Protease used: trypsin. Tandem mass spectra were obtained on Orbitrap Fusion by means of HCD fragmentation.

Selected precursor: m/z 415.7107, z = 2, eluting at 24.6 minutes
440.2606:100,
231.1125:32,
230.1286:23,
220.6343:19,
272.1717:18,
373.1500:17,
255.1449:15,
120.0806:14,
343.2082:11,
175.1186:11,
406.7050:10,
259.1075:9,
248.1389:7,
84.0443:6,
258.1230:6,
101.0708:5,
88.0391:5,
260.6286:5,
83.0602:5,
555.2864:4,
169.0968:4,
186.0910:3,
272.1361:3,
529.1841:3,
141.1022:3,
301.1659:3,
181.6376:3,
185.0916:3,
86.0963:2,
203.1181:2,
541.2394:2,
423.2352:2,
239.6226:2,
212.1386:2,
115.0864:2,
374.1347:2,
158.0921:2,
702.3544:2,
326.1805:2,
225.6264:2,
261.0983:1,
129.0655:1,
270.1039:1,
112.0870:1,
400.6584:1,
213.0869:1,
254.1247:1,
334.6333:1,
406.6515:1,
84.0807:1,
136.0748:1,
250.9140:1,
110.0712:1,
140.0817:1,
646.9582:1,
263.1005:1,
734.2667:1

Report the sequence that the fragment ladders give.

Given a precursor m/z of 415.7107 and a charge of 2+, the neutral mass equals 829.407 Da.

We read the y series from the C-terminus, starting from water plus a proton (19.018):
y1 175.1186: +156.1008 = R
y2 272.1717: +97.0531 = P
y3 343.2082: +71.0365 = A
y4 440.2606: +97.0524 = P
y5 555.2864: +115.0258 = D
y6 702.3544: +147.0680 = F
What remains between the final y ion and the whole peptide (MH+)? 128.06 = Q

The match is QFDPAPR (calculated mass 829.408 Da).

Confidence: high
Annotated peaks: {"84.0443": "immonium Q-NH3", "88.0391": "immonium D", "101.0708": "a1+", "112.0870": "immonium R-NH3", "120.0806": "immonium F", "141.1022": "int(PA-CO)", "158.0921": "y1-NH3+", "169.0968": "int(PA)", "175.1186": "y1+", "185.0916": "int(DP-CO)", "213.0869": "int(DP)", "220.6343": "y4++", "248.1389": "a2+", "255.1449": "y2-NH3+", "258.1230": "b2-H2O+", "259.1075": "b2-NH3+", "263.1005": "int(FD)", "272.1717": "y2+", "326.1805": "y3-NH3+", "343.2082": "y3+", "373.1500": "b3-H2O+", "374.1347": "b3-NH3+", "406.7050": "parent-H2O++", "423.2352": "y4-NH3+", "440.2606": "y4+", "541.2394": "b5-H2O+", "555.2864": "y5+", "702.3544": "y6+"}